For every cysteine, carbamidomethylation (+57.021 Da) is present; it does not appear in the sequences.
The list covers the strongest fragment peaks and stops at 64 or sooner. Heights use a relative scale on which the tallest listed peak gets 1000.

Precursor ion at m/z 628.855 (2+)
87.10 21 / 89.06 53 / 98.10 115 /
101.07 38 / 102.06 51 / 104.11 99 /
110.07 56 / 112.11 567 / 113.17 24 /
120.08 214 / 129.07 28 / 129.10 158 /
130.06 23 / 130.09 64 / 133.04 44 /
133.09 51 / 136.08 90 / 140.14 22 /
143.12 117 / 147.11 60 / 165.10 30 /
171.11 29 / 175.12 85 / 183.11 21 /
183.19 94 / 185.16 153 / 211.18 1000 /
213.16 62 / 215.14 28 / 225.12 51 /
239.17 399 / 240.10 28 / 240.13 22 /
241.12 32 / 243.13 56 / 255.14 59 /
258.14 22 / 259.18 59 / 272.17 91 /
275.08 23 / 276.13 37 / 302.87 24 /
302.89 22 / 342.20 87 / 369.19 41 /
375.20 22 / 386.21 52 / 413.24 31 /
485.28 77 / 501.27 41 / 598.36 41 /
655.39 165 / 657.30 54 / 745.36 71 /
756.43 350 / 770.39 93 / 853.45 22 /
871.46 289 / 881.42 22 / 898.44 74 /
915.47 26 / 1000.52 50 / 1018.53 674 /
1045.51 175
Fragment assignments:
y1 175.12
y2 272.17
y3 386.21
y4 485.28
y5 598.36
y6 655.39
y7 756.43
y8 871.46
y9 1018.53
b2 239.17
b4 501.27
y2-NH3 255.14
y3-NH3 369.19
y8-H2O 853.45
y9-H2O 1000.52
a1 98.10
a2 211.18
int GL-CO 143.12
int GL 171.11
int LV-CO 185.16
int LV 213.16
Imm-F 120.08
Sequence: (+26)-VLFDTGLVNPR 0.75; other 0.25

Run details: Taxon: Mus musculus. Recorded for this sample: genotype: wild type; treatment: anti-MCCA antibody pull-down. The peptides come from proteins digested with trypsin. Setup: Q Exactive, HCD.